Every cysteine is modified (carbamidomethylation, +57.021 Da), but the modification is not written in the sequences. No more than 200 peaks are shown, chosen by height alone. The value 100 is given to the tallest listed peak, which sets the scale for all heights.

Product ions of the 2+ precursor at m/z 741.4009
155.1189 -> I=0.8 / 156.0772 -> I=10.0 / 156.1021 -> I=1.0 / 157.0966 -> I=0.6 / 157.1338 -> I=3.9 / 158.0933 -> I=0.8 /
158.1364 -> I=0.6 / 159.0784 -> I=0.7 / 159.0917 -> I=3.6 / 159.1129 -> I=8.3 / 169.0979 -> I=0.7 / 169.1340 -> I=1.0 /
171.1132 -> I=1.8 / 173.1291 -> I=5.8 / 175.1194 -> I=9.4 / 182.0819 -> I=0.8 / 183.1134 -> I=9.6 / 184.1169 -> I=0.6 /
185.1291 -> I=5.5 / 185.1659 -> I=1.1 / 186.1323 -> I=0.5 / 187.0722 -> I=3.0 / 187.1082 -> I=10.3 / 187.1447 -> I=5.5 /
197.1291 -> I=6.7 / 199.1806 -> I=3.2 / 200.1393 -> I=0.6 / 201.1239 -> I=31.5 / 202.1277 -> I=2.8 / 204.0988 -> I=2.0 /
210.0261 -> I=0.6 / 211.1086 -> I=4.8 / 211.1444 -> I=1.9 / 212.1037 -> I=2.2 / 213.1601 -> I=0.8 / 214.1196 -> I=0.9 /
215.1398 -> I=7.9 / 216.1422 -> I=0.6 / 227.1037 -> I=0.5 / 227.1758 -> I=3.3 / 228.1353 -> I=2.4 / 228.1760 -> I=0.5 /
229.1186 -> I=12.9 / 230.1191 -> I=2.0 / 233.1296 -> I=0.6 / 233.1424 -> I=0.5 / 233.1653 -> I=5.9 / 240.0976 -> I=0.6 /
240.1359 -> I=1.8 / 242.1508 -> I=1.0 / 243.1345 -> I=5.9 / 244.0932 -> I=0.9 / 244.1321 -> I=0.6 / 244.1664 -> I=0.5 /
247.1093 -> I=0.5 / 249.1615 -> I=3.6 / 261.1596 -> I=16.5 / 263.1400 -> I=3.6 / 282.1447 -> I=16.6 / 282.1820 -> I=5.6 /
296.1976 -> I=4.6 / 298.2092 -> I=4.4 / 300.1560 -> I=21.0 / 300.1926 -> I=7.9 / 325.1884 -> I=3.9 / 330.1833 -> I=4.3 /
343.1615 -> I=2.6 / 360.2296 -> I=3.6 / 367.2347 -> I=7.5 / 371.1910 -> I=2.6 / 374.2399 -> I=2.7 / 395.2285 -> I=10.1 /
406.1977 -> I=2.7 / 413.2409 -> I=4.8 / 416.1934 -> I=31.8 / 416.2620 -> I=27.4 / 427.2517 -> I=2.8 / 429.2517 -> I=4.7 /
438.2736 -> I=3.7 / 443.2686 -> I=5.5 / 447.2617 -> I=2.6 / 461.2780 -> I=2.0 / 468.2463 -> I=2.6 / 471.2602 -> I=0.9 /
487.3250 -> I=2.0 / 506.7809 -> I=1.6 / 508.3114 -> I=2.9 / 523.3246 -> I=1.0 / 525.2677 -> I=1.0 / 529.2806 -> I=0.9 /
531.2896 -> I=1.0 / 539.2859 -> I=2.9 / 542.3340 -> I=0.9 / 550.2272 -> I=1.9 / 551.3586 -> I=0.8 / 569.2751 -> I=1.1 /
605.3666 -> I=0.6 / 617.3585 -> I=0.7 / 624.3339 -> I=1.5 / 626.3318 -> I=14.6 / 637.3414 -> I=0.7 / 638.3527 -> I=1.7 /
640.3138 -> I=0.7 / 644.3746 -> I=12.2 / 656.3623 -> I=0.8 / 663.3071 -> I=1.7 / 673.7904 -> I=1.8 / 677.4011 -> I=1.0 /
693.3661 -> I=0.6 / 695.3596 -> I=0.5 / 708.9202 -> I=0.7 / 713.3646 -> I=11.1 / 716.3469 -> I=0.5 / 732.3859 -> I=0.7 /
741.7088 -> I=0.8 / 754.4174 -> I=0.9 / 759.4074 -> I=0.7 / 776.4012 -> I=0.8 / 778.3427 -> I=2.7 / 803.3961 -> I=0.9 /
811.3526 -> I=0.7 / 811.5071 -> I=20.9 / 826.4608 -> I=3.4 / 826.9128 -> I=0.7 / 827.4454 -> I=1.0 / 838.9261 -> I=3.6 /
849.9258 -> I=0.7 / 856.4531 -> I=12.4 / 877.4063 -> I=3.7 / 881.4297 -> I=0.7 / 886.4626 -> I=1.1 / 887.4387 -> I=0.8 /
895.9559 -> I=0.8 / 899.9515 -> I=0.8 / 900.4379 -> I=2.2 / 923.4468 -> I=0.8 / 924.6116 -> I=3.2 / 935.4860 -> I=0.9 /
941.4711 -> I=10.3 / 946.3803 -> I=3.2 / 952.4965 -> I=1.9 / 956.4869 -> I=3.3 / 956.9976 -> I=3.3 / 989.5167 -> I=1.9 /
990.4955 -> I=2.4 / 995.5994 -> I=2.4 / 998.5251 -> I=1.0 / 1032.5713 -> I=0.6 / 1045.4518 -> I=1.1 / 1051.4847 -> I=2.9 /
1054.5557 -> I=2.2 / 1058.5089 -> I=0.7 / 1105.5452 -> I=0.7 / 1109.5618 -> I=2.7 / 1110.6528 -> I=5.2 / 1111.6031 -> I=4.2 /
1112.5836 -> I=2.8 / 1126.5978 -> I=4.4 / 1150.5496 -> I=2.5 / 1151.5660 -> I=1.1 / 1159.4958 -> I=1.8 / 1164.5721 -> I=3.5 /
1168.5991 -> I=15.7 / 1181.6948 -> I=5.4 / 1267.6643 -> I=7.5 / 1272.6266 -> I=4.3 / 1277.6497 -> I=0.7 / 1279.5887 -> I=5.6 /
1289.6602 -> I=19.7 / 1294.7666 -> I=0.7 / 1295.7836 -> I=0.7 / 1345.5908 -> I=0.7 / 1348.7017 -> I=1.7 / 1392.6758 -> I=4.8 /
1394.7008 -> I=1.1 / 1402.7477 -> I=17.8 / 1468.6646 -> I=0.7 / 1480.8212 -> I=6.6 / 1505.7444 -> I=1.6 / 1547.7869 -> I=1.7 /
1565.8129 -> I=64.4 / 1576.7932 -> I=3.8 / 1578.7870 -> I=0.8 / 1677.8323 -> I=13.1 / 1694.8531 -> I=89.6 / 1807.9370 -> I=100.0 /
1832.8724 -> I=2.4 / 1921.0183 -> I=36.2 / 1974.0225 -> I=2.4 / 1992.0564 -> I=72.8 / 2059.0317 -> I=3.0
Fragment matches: y1 = 156.0772, y3 = 416.1934, y4 = 529.2806, y5 = 626.3318, y6 = 713.3646, y8 = 941.4711, y9 = 1054.5557, y11 = 1168.5991, y12 = 1267.6643, b2 = 215.1398, b7 = 656.3623, y6-H2O = 695.3596, b2-H2O = 197.1291, b3-H2O = 296.1976, b6-H2O = 523.3246, b7-H2O = 638.3527, a2 = 187.1447, b2 13C = 216.1422
Sequence: LTVGGLDLSPLPYH, fairly high, 90%
PTMs: none
Calculated monoisotopic mass: 1480.7926 Da
Precursor error: -3.6 ppm
Explained intensity: 12%
Bond coverage: 10 of 13
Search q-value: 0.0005
Measured neutral mass: 1480.787 Da
Stretches of unproven order: L1-T2, P12-Y13

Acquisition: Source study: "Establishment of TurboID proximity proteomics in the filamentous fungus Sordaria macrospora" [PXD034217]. Organism of origin: Sordaria macrospora. The digest was prepared with trypsin. Instrument = Q Exactive HF. Fragment peaks have been charge-reduced to 1+ wherever their charge could be determined.